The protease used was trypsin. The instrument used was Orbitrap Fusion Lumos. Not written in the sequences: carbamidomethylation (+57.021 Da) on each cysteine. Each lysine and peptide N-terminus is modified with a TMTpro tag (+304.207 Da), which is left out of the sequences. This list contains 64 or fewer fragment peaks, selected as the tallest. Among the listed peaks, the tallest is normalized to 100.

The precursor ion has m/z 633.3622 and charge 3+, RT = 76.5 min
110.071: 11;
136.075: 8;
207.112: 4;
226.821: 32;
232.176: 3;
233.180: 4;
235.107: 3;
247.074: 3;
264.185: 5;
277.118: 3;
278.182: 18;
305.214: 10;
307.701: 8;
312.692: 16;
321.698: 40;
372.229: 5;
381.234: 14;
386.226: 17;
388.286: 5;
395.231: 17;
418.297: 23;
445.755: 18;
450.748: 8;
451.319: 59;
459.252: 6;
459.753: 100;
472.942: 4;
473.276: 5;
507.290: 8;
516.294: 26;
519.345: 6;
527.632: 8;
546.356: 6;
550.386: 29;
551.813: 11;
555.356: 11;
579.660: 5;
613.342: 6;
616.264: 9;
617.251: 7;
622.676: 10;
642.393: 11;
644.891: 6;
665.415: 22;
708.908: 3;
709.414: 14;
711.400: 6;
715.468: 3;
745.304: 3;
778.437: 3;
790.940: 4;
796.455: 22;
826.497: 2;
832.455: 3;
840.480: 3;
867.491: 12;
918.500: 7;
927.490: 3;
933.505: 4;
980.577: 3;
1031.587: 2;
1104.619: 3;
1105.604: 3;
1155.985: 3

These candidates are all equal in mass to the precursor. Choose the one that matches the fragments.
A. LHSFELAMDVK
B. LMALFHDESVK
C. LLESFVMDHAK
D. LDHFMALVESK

Answer: A

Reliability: 99%
Annotated peaks:
- Imm-H, 110.071
- int SF-CO, 207.112
- int SF, 235.107
- int MD, 247.074
- int FE, 277.118
- b2++, 278.182
- tag ion, 305.214
- b3-H2O++, 312.692
- b3++, 321.698
- b4-H2O++, 386.226
- b4++, 395.231
- b1, 418.297
- b5-H2O++, 450.748
- y1, 451.319
- b5++, 459.753
- b6-H2O++, 507.290
- b6++, 516.294
- y2, 550.386
- b7++, 551.813
- b2, 555.356
- b3, 642.393
- y3, 665.415
- y4-H2O, 778.437
- y4, 796.455
- y5, 867.491
- b5, 918.500
- y6, 980.577
- b6, 1031.587